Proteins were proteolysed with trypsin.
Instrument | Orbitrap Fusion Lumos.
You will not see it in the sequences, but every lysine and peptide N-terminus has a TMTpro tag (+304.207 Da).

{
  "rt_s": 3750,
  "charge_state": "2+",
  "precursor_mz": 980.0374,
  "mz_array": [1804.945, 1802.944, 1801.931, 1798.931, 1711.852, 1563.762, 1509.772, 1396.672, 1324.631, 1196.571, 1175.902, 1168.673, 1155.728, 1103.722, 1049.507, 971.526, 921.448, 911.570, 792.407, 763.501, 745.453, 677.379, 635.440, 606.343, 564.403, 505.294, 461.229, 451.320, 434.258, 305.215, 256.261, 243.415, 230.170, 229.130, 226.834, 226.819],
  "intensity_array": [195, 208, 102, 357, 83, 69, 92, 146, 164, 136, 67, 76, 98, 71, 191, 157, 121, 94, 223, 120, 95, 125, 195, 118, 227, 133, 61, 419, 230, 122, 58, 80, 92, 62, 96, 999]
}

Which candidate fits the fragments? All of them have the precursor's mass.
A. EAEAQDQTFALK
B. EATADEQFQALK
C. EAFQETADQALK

B, EATADEQFQALK. Tally of matched b and y ions: 6 for A, 13 for B and 8 for C.

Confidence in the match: confident
Matched peaks: 305.215 intact tag, 434.258 b_1, 451.320 y_1, 505.294 b_2, 564.403 y_2, 606.343 b_3, 635.440 y_3, 677.379 b_4, 763.501 y_4, 792.407 b_5, 921.448 b_6, 971.526 precursor-17(2+), 1049.507 b_7, 1196.571 b_8, 1324.631 b_9